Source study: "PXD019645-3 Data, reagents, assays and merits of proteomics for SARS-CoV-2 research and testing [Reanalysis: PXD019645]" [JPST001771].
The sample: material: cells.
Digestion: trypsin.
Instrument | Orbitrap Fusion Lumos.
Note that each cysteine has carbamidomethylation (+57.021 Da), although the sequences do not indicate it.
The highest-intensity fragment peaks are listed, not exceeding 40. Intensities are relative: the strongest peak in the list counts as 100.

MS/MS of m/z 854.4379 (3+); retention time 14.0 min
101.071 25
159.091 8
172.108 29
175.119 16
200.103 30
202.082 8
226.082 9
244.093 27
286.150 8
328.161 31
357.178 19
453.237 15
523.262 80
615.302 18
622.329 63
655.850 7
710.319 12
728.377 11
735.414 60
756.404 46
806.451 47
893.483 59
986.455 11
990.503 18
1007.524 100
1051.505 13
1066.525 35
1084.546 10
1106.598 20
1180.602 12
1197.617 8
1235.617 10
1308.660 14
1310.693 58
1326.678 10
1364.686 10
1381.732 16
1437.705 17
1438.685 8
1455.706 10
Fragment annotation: 175.119 (y1) | 523.262 (y4) | 622.329 (y5) | 735.414 (y6) | 806.451 (y7) | 893.483 (y8) | 1007.524 (y9) | 1106.598 (y10) | 1364.686 (y12) | 244.093 (b2) | 357.178 (b3) | 1084.546 (b9) | 1197.617 (b10) | 1326.678 (b11) | 1455.706 (b12) | 286.150 (y2-NH3) | 990.503 (y9-NH3) | 226.082 (b2-H2O) | 453.237 (b4-NH3) | 1066.525 (b9-H2O) | 1180.602 (b10-NH3) | 1308.660 (b11-H2O) | 1437.705 (b12-H2O) | 1438.685 (b12-NH3) | 101.071 (a1) | 202.082 (internal NS)
Candidates, best first:
* QDILYLHNSLEEVNSALVGYQR (99%)
PTMs: none
Molecular formula: C113H177N31O37
Intensity explained: 70%
Bonds covered: 13 of 21
Neutral mass: 2560.292 Da